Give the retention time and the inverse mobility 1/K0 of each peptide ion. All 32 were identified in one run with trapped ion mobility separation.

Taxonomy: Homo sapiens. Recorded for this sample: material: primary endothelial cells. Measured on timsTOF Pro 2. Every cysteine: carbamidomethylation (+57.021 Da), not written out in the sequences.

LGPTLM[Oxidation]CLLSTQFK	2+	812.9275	54.6	1.079
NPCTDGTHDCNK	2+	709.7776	5.0	0.961
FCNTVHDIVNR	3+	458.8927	16.9	0.798
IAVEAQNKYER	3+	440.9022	10.0	0.737
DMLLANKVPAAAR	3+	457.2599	26.0	0.822
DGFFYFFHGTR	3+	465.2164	51.0	0.773
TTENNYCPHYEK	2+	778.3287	8.8	1.030
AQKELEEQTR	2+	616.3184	6.3	0.917
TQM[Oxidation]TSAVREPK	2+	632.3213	6.6	0.967
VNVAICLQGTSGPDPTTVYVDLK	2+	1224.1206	51.4	1.341
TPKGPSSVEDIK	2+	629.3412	11.6	0.945
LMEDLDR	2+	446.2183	15.9	0.794
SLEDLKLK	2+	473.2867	20.9	0.857
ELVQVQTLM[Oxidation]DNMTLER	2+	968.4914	43.8	1.162
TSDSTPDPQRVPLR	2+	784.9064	15.0	1.040
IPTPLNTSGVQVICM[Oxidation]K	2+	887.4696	38.1	1.111
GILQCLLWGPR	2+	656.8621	58.4	0.954
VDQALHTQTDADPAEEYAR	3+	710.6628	17.4	0.916
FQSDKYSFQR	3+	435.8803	13.4	0.717
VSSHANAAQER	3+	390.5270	4.3	0.706
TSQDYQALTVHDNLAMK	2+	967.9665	26.9	1.176
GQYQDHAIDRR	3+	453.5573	6.6	0.737
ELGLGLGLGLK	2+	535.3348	50.2	0.908
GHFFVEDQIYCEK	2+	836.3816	29.9	1.066
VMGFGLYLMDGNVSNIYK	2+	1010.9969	59.5	1.202
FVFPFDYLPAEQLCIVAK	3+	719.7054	62.6	0.975
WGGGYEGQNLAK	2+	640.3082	17.5	0.966
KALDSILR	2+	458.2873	20.0	0.829
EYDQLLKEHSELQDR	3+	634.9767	21.6	0.903
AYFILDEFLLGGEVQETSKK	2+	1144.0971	60.8	1.407
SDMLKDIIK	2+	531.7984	29.9	0.880
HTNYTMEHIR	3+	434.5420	9.3	0.757